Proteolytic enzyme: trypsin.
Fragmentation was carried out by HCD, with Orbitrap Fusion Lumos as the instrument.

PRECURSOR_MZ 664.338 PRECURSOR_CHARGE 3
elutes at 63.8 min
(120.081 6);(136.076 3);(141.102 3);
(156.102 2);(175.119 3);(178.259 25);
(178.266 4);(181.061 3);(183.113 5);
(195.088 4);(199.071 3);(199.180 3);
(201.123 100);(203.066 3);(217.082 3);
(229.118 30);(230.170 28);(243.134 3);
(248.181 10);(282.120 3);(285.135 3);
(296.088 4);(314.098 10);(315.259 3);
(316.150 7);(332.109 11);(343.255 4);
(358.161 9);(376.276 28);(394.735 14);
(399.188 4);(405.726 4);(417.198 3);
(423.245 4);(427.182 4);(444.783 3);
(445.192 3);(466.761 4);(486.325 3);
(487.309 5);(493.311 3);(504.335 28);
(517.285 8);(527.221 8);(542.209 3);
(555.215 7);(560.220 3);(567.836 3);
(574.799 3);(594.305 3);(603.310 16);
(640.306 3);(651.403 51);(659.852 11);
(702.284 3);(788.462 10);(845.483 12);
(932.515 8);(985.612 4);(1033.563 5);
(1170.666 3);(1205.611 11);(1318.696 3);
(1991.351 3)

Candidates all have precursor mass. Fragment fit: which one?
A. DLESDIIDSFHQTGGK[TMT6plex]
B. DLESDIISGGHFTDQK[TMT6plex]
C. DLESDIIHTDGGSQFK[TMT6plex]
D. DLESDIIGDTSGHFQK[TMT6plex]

Candidate D: DLESDIIGDTSGHFQK[TMT6plex].

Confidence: 99%
Annotation: 376.28 [y1], 504.34 [y2], 651.40 [y3], 788.46 [y4], 394.74 [y4++], 845.48 [y5], 423.25 [y5++], 932.52 [y6], 466.76 [y6++], 1033.56 [y7], 517.29 [y7++], 574.80 [y8++], 1205.61 [y9], 603.31 [y9++], 1318.70 [y10], 659.85 [y10++], 229.12 [b2], 358.16 [b3], 445.19 [b4], 560.22 [b5], 486.33 [y2-H2O], 487.31 [y2-NH3], 594.31 [y9-H2O++], 427.18 [b4-H2O], 542.21 [b5-H2O], 201.12 [a2], 417.20 [a4], 195.09 [int GH], 199.07 [int ES-H2O], 203.07 [int SD], 217.08 [int ES], 243.13 [int LE], 282.12 [int SGH], 285.14 [int HF], 314.10 [int ESD-H2O], 316.15 [int SDI], 332.11 [int ESD], 120.08 [imm F], 230.17 [intact tag]